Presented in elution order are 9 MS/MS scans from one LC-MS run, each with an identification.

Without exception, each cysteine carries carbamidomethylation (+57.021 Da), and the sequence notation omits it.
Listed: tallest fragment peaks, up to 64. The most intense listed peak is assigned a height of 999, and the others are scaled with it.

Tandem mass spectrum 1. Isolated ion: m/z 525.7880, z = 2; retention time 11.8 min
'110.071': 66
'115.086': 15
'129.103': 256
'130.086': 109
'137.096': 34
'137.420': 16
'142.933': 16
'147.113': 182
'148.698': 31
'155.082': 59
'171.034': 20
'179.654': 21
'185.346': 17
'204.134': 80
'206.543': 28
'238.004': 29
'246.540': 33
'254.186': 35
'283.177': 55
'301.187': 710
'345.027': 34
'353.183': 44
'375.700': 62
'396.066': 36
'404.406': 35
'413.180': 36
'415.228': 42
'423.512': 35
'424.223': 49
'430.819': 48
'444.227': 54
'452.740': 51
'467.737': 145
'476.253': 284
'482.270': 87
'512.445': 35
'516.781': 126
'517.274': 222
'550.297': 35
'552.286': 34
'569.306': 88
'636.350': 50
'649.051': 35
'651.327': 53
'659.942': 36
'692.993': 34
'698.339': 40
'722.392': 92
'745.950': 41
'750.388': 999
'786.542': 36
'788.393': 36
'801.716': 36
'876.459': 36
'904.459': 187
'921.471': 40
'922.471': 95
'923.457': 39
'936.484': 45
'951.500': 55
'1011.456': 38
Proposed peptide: VPREPGNPGK
Estimated confidence: 99%
Formula: C45H75N15O14; Error: -0.3 ppm; Share of listed intensity explained: 76%
Assignments: y1-H2O (129.103) | y1-NH3 (130.086) | y1 (147.113) | int(PG) (155.082) | y2 (204.134) | y3-H2O (283.177) | y3 (301.187) | b7^2+ (375.700) | y4 (415.228) | b8^2+ (424.223) | b9-NH3^2+ (444.227) | b9^2+ (452.740) | y9-NH3^2+ (467.737) | y9^2+ (476.253) | b4 (482.270) | p-H2O^2+ (516.781) | p-NH3^2+ (517.274) | y6-NH3 (552.286) | y6 (569.306) | b6 (636.350) | y7 (698.339) | a7 (722.392) | b7 (750.388) | b9 (904.459) | y9 (951.500)

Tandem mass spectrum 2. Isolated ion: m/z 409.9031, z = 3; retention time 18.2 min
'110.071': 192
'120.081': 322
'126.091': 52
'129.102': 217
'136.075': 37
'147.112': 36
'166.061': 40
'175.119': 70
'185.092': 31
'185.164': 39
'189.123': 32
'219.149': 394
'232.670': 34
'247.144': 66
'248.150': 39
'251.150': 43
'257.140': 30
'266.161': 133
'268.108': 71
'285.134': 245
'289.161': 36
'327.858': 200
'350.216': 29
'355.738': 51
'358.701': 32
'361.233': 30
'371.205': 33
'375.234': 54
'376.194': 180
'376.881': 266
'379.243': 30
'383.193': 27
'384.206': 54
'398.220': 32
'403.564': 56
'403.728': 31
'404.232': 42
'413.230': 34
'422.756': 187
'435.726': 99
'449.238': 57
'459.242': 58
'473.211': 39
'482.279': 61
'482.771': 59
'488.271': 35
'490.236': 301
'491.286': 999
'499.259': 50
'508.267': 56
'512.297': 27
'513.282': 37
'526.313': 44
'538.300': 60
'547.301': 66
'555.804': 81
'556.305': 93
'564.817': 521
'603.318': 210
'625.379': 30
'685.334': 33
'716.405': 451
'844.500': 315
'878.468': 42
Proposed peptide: VFHKLLNSNR
Estimated confidence: 99%
Formula: C55H90N18O14; Error: -0.7 ppm; Share of listed intensity explained: 77%
Assignments: imm. H (110.071) | imm. F (120.081) | y1 (175.119) | a2 (219.149) | b2 (247.144) | int(FH-CO) (257.140) | int(HK) (266.161) | int(FH) (285.134) | y2 (289.161) | y8^3+ (327.858) | y6^2+ (358.701) | y3 (376.194) | y9^3+ (376.881) | int(HKL) (379.243) | b3 (384.206) | p-NH3^3+ (404.232) | int(FHK) (413.230) | y7^2+ (422.756) | y4-NH3 (473.211) | y8-H2O^2+ (482.279) | y8-NH3^2+ (482.771) | y4 (490.236) | y8^2+ (491.286) | b4 (512.297) | int(FHKL) (526.313) | y9-NH3^2+ (556.305) | y9^2+ (564.817) | y5 (603.318) | b5 (625.379) | y6 (716.405) | y7 (844.500)

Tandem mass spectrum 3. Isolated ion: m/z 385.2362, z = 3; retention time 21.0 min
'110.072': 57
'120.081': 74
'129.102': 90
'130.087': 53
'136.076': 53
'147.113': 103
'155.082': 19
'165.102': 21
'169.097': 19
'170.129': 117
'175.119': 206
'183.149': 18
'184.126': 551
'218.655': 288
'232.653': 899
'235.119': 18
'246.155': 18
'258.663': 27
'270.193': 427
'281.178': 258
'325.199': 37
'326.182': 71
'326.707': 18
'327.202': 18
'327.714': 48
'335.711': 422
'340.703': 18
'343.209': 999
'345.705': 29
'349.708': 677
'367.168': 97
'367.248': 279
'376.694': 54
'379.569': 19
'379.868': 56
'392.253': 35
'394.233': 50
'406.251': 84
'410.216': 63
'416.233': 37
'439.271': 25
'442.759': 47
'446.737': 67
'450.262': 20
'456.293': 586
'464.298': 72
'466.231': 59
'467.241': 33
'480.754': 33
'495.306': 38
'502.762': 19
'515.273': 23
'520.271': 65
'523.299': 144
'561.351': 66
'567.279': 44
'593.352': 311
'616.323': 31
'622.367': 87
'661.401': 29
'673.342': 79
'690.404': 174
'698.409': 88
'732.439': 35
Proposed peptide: RLPPPHLPAR
Estimated confidence: 99%
Formula: C53H88N18O11; Error: -1.1 ppm; Share of listed intensity explained: 71%
Assignments: imm. H (110.072) | int(PA) (169.097) | y1 (175.119) | b3^2+ (184.126) | b4^2+ (232.653) | int(PH) (235.119) | y2 (246.155) | b2 (270.193) | b5^2+ (281.178) | y3-H2O (325.199) | y3-NH3 (326.182) | b6-H2O^2+ (340.703) | y3 (343.209) | y6^2+ (345.705) | b6^2+ (349.708) | b3 (367.248) | y7^2+ (394.233) | b7^2+ (406.251) | y4-NH3 (439.271) | y8^2+ (442.759) | y4 (456.293) | b4 (464.298) | b5 (561.351) | y5 (593.352) | y6 (690.404) | b6 (698.409)

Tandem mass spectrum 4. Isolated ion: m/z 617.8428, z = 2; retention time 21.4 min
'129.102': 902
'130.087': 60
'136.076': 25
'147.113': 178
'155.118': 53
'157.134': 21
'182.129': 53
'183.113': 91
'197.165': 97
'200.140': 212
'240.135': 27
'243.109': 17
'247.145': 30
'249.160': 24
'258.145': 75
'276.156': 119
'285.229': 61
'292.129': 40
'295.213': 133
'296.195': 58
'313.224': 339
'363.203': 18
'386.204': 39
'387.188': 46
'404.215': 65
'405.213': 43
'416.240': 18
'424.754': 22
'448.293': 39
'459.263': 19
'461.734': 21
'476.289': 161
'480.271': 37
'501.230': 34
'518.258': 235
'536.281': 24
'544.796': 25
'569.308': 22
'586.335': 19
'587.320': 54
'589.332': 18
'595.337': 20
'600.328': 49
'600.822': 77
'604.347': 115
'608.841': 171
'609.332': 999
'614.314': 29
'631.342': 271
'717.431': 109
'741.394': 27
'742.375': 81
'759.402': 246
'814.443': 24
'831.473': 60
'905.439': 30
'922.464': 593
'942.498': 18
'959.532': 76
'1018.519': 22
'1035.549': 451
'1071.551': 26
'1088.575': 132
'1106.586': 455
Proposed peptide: KAIYQLNQEK
Estimated confidence: 99%
Formula: C55H91N15O17; Error: -0.6 ppm; Share of listed intensity explained: 94%
Assignments: y1-H2O (129.102) | y1-NH3 (130.087) | imm. Y (136.076) | y1 (147.113) | b2-H2O (182.129) | b2-NH3 (183.113) | b2 (200.140) | int(NQ) (243.109) | y2-H2O (258.145) | y2 (276.156) | a3 (285.229) | int(YQ) (292.129) | b3-H2O (295.213) | b3-NH3 (296.195) | b3 (313.224) | y3-H2O (386.204) | y3-NH3 (387.188) | y3 (404.215) | int(IYQ) (405.213) | b7^2+ (416.240) | a4 (448.293) | b4-NH3 (459.263) | y7^2+ (461.734) | b4 (476.289) | b8^2+ (480.271) | y4-NH3 (501.230) | y4 (518.258) | b9-NH3^2+ (536.281) | b9^2+ (544.796) | b5-H2O (586.335) | b5-NH3 (587.320) | b5 (604.347) | p-H2O^2+ (608.841) | p-NH3^2+ (609.332) | y5-NH3 (614.314) | y5 (631.342) | b6 (717.431) | y6-H2O (741.394) | y6-NH3 (742.375) | y6 (759.402) | b7-NH3 (814.443) | b7 (831.473) | y7-NH3 (905.439) | y7 (922.464) | b8-NH3 (942.498) | b8 (959.532) | y8-NH3 (1018.519) | y8 (1035.549) | b9-NH3 (1071.551) | b9 (1088.575) | y9 (1106.586)

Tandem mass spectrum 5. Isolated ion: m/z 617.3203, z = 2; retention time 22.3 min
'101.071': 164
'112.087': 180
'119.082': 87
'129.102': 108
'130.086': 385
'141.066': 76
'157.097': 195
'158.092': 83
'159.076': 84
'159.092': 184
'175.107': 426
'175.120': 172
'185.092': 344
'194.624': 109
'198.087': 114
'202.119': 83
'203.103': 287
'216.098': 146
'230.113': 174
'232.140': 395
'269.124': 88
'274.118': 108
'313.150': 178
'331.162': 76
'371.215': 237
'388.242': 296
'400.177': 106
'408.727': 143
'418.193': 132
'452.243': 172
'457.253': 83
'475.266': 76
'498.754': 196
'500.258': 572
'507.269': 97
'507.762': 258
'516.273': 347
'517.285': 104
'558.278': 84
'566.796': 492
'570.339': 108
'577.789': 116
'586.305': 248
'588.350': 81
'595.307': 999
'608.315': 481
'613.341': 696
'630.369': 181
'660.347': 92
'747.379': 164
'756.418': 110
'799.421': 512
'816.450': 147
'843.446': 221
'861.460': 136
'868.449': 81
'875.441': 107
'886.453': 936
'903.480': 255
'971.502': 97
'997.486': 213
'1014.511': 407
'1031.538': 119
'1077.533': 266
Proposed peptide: TTQSWIERGR
Estimated confidence: 99%
Formula: C52H84N18O17; Error: -0.1 ppm; Share of listed intensity explained: 68%
Assignments: imm. Q (101.071) | imm. R-NH3 (112.087) | y1-NH3 (158.092) | imm. W (159.092) | a2 (175.107) | y1 (175.120) | b2-H2O (185.092) | int(QS-H2O) (198.087) | int(TQ-CO) (202.119) | b2 (203.103) | int(QS) (216.098) | int(TQ) (230.113) | y2 (232.140) | int(SW) (274.118) | b3-H2O (313.150) | b3 (331.162) | y3-NH3 (371.215) | y3 (388.242) | y6^2+ (408.727) | b4 (418.193) | y7^2+ (452.243) | y4-NH3 (500.258) | y8-H2O^2+ (507.269) | y8-NH3^2+ (507.762) | y8^2+ (516.273) | y4 (517.285) | y9-NH3^2+ (558.278) | y9^2+ (566.796) | p-H2O^2+ (608.315) | y5-NH3 (613.341) | y5 (630.369) | y6-NH3 (799.421) | y6 (816.450) | y7-NH3 (886.453) | y7 (903.480) | y8-NH3 (1014.511) | y8 (1031.538)

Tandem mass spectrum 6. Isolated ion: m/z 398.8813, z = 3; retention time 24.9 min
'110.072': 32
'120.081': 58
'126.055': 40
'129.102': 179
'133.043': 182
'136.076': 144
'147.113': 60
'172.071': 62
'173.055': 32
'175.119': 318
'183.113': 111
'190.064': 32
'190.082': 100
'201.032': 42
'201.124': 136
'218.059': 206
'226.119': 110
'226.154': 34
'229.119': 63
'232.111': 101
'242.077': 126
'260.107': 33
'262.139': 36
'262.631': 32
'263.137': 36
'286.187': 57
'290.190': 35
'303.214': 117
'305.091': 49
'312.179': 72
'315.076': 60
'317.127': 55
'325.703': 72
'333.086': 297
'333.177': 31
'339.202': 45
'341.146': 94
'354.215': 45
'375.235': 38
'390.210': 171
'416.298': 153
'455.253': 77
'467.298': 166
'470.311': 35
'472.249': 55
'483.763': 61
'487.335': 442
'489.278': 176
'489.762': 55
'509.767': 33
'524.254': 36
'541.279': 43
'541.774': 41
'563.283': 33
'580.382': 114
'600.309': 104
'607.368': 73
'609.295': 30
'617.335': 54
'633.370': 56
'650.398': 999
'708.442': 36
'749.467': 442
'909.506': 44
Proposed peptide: LDGCVYAIKR
Estimated confidence: 99%
Formula: C52H87N15O15S; Error: -0.5 ppm; Share of listed intensity explained: 61%
Assignments: imm. C(cam) (133.043) | imm. Y (136.076) | int(DG) (173.055) | y1 (175.119) | int(GC-CO) (190.064) | a2 (201.124) | int(GC) (218.059) | b2 (229.119) | int(CV-CO) (232.111) | int(CV) (260.107) | int(VY) (263.137) | y2-NH3 (286.187) | y2 (303.214) | int(GCV) (317.127) | y5^2+ (325.703) | int(DGC) (333.086) | y6^2+ (375.235) | y3 (416.298) | y7^2+ (455.253) | y4-NH3 (470.311) | y8^2+ (483.763) | y4 (487.335) | y9^2+ (541.279) | y5-NH3 (633.370) | y5 (650.398) | y6 (749.467)

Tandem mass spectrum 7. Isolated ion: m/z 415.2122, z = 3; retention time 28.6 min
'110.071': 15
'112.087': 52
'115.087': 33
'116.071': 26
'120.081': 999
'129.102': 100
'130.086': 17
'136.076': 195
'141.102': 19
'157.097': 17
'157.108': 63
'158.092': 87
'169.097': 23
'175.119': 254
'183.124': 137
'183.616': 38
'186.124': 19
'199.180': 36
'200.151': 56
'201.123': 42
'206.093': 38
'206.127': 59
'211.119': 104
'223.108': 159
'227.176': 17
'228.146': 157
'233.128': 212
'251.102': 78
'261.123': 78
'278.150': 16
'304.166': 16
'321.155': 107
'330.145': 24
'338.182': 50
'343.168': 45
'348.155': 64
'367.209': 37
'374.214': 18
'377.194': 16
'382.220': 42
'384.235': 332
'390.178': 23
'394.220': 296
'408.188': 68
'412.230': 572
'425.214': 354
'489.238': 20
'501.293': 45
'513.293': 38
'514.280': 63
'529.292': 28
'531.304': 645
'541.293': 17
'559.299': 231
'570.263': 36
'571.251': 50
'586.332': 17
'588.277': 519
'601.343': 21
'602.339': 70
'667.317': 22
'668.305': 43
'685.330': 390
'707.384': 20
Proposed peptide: RAPSFPYSYR
Estimated confidence: 99%
Formula: C58H82N16O15; Error: +0.2 ppm; Share of listed intensity explained: 86%
Assignments: imm. R-NH3 (112.087) | imm. F (120.081) | imm. Y (136.076) | int(AP-CO) (141.102) | y1-H2O (157.108) | y1-NH3 (158.092) | int(AP) (169.097) | y1 (175.119) | a2 (200.151) | b2-NH3 (211.119) | int(YS-CO) (223.108) | b2 (228.146) | int(PY-CO) (233.128) | int(YS) (251.102) | int(PY) (261.123) | y2-NH3 (321.155) | int(PYS-H2O) (330.145) | y2 (338.182) | y5^2+ (343.168) | int(PYS) (348.155) | a4 (384.235) | b4-H2O (394.220) | y3-NH3 (408.188) | b4 (412.230) | y3 (425.214) | a5 (531.304) | b5-H2O (541.293) | b5 (559.299) | y4-H2O (570.263) | y4-NH3 (571.251) | y4 (588.277) | y5-H2O (667.317) | y5-NH3 (668.305) | y5 (685.330)

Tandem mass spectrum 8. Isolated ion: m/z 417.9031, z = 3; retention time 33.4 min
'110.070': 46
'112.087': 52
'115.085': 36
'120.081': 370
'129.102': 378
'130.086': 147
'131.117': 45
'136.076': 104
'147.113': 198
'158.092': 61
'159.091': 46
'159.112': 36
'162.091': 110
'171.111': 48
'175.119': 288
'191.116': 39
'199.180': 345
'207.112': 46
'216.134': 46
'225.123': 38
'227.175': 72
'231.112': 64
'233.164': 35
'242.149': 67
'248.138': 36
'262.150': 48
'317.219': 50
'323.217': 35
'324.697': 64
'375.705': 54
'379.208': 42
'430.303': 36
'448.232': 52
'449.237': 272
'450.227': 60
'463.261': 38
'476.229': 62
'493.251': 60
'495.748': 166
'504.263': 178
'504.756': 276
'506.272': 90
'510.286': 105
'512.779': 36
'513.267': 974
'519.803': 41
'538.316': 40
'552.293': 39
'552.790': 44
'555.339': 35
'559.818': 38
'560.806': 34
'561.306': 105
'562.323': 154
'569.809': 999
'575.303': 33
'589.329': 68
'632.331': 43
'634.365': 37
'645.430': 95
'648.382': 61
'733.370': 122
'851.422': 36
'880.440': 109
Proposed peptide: ILQFTRNGFR
Estimated confidence: 99%
Formula: C57H90N18O14; Error: -0.7 ppm; Share of listed intensity explained: 59%
Assignments: imm. R-NH3 (112.087) | imm. F (120.081) | y1-NH3 (158.092) | y1 (175.119) | a2 (199.180) | b2 (227.175) | int(LQ) (242.149) | y6^2+ (375.705) | y3 (379.208) | y7^2+ (449.237) | y4-NH3 (476.229) | y4 (493.251) | y8-H2O^2+ (504.263) | y8-NH3^2+ (504.756) | y8^2+ (513.267) | y9-H2O^2+ (560.806) | y9^2+ (569.809) | y5-NH3 (632.331) | y6-NH3 (733.370) | y7-NH3 (880.440)

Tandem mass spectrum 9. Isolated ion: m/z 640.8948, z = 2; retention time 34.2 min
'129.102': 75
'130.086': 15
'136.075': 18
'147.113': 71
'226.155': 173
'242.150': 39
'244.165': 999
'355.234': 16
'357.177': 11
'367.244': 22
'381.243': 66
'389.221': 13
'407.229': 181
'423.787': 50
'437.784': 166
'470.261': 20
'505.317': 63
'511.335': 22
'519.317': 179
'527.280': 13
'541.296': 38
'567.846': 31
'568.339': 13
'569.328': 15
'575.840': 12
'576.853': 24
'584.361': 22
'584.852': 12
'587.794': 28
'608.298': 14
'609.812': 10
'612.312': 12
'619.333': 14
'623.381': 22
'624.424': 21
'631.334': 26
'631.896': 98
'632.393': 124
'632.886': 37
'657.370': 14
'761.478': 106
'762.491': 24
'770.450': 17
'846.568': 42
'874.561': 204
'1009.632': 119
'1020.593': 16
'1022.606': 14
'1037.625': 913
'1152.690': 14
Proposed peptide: LQLRLHLYPK
Estimated confidence: 99%
Formula: C61H101N17O13; Error: -1.1 ppm; Share of listed intensity explained: 88%
Assignments: y1-H2O (129.102) | y1-NH3 (130.086) | imm. Y (136.075) | y1 (147.113) | y2-H2O (226.155) | b2 (242.150) | y2 (244.165) | b3 (355.234) | b6^2+ (381.243) | y3-H2O (389.221) | y3 (407.229) | b7^2+ (437.784) | b4 (511.335) | b8^2+ (519.317) | b9^2+ (567.846) | y9-NH3^2+ (575.840) | b5 (624.424) | p-H2O^2+ (631.896) | p-H2O^2+ iso1 (632.393) | y5 (657.370) | b6 (761.478) | y6 (770.450) | a7 (846.568) | b7 (874.561) | a8 (1009.632) | b8-NH3 (1020.593) | y8-NH3 (1022.606) | b8 (1037.625)

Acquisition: Recorded for this sample: run type: standard. The technique used to fragment the peptides was HCD. The peptides are synthetic standards.